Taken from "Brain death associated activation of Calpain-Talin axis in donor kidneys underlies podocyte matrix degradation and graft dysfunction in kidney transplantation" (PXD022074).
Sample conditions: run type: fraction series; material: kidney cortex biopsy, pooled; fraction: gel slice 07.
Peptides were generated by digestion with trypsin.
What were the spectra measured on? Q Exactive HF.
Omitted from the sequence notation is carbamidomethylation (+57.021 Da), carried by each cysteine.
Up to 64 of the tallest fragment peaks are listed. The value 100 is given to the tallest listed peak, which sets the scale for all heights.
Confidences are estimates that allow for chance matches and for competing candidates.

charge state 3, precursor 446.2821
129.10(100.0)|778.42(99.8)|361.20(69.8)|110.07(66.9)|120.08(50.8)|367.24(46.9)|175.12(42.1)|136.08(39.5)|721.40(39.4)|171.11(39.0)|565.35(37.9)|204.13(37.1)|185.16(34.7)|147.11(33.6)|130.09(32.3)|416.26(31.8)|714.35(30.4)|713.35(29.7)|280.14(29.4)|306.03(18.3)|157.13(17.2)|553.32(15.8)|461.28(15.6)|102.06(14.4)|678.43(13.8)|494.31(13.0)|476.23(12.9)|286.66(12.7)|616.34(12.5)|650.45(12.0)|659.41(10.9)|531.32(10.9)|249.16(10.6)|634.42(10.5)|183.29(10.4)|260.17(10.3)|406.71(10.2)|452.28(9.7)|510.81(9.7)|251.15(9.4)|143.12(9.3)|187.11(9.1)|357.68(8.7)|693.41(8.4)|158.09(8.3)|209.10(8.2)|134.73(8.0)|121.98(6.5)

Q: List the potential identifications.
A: RPIPTIKDVIGK
Match confidence: almost certain, 99%
Not ruled out: none found

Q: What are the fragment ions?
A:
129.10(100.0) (y1-H2O)|778.42(99.8) (?)|361.20(69.8) (?)|110.07(66.9) (?)|120.08(50.8) (?)|367.24(46.9) (b3)|175.12(42.1) (b3-H2O²⁺)|136.08(39.5) (?)|721.40(39.4) (?)|171.11(39.0) (?)|565.35(37.9) (b5)|204.13(37.1) (y2)|185.16(34.7) (?)|147.11(33.6) (y1)|130.09(32.3) (y1-NH3)|416.26(31.8) (?)|714.35(30.4) (?)|713.35(29.7) (?)|280.14(29.4) (?)|306.03(18.3) (?)|157.13(17.2) (?)|553.32(15.8) (?)|461.28(15.6) (b8²⁺)|102.06(14.4) (?)|678.43(13.8) (b6)|494.31(13.0) (?)|476.23(12.9) (?)|286.66(12.7) (?)|616.34(12.5) (?)|650.45(12.0) (?)|659.41(10.9) (y6)|531.32(10.9) (y5)|249.16(10.6) (?)|634.42(10.5) (?)|183.29(10.4) (?)|260.17(10.3) (?)|406.71(10.2) (?)|452.28(9.7) (b8-H2O²⁺)|510.81(9.7) (b9²⁺)|251.15(9.4) (?)|143.12(9.3) (?)|187.11(9.1) (y2-NH3)|357.68(8.7) (?)|693.41(8.4) (?)|158.09(8.3) (?)|209.10(8.2) (?)|134.73(8.0) (?)|121.98(6.5) (?)

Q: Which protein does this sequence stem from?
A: Dihydropyrimidine dehydrogenase [NADP(+)] (DPYD, Q12882), residues 916 to 927.